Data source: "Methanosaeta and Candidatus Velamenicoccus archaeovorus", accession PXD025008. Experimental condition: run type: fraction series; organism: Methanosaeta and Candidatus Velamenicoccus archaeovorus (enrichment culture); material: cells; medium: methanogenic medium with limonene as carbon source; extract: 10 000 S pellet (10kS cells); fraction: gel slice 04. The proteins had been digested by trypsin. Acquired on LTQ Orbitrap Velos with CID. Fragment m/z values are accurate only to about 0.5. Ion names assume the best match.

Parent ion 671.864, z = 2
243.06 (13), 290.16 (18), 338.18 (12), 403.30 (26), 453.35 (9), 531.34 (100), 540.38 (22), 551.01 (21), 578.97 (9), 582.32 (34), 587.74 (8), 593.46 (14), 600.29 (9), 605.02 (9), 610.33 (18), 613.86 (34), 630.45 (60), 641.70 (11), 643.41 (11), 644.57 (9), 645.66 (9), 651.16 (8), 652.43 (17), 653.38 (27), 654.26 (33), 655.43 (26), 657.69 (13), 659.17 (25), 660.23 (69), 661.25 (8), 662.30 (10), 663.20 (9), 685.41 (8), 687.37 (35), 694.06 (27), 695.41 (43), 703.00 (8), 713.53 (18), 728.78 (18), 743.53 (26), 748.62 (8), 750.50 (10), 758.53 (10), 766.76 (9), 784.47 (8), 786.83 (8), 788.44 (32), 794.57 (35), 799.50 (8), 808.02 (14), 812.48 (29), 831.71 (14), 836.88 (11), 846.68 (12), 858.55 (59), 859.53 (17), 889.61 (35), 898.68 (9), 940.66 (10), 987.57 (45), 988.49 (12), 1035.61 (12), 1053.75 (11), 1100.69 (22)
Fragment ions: [(290.16, "y2+"), (403.30, "y3+"), (531.34, "y4+"), (630.45, "y5+"), (743.53, "y6+"), (858.55, "y7+"), (987.57, "y8+"), (1100.69, "y9+"), (551.01, "y9++"), (243.06, "b2+"), (600.29, "b5+"), (713.53, "b6+"), (812.48, "b7+"), (940.66, "b8+"), (1053.75, "b9+"), (338.18, "b3-H2O+"), (582.32, "b5-H2O+"), (695.41, "b6-H2O+"), (794.57, "b7-H2O+"), (1035.61, "b9-H2O+"), (685.41, "a6+"), (784.47, "a7+"), (859.53, "y7+ M+1"), (988.49, "y8+ M+1")]
ID: ELLEDLVQLDR
Probability: 0.99
Also possible: -
Molecular formula: C58H99N15O21
Backbone bonds with an ion: 8 of 10
Measured neutral mass: 1341.713 Da
Order taken from the database: E1-L2, D10-R11